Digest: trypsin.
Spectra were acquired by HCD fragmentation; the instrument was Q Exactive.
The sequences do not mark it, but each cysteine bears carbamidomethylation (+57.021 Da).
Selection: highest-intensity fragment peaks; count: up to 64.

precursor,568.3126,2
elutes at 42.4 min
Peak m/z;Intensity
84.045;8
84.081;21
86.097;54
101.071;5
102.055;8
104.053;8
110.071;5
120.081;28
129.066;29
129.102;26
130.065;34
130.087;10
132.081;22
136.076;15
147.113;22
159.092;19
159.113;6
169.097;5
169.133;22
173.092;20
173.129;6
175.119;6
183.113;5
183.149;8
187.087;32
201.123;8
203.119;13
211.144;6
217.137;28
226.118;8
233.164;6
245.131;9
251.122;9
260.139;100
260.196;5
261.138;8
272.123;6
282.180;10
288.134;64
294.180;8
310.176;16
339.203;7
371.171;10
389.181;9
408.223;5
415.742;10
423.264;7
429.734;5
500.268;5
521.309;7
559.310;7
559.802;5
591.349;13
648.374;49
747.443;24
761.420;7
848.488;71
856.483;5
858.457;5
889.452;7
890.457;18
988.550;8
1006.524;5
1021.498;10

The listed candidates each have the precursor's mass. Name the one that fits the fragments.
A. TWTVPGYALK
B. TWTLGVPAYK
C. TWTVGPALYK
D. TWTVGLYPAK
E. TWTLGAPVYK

The answer is TWTVGPALYK, option C. The number of matched b and y ions is 7 for A, 6 for B, 9 for C, 7 for D and 6 for E.

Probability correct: 0.99
Ion assignments:
  84.081 imm(K-NH3)
  86.097 imm(L/I)
  129.102 y1-H2O
  130.087 y1-NH3
  136.076 imm(Y)
  147.113 y1
  159.092 imm(W)
  169.097 internal-PA
  173.129 internal-TV-CO
  183.113 internal-TV-H2O
  201.123 internal-TV
  226.118 internal-GPA
  260.139 a2
  282.180 internal-PAL
  288.134 b2
  310.176 y2
  339.203 internal-GPAL
  371.171 b3-H2O
  389.181 b3
  415.742 y8-H2O++
  423.264 y3
  559.310 parent-H2O++
  559.802 parent-NH3++
  591.349 y5
  648.374 y6
  747.443 y7
  848.488 y8